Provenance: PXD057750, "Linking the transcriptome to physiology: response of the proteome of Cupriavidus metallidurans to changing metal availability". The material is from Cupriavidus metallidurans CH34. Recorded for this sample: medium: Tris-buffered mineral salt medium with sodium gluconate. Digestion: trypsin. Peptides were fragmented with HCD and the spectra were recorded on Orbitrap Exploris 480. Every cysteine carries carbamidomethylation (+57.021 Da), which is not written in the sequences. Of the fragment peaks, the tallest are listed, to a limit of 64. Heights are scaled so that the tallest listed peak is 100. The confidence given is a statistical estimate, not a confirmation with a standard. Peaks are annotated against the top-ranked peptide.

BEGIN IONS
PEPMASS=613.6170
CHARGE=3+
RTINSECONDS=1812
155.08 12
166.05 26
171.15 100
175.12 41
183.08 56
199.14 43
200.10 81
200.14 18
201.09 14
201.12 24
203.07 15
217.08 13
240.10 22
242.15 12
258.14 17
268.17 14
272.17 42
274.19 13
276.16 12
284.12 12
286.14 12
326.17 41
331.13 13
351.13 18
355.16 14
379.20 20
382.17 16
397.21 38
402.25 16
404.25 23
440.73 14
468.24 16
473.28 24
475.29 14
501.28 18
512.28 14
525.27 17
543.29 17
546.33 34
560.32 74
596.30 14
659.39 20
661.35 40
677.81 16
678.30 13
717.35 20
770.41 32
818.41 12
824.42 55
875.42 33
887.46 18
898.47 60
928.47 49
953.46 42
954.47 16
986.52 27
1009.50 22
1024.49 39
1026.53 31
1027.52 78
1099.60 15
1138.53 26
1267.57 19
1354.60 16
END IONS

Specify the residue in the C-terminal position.
K = lysine.

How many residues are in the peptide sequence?
Length: 17 residues.

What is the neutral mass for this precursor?
1837.829 Da, which is the difference m/z − 1.00728 multiplied by 3.

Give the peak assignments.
[(183.08, "b2-NH3"), (200.10, "b2"), (240.10, "b3-NH3"), (258.14, "y2-H2O"), (276.16, "y2"), (286.14, "internal-GDL"), (331.13, "internal-SEN"), (404.25, "y3"), (475.29, "y4"), (546.33, "y5"), (661.35, "y6"), (677.81, "y12++"), (824.42, "y7"), (953.46, "y8"), (1024.49, "y9"), (1138.53, "y10"), (1267.57, "y11"), (1354.60, "y12")]

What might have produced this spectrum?
* AQGDLSENAEYDAAKEK (very high)

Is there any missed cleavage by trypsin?
1 (after K15).

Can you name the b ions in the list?
b2.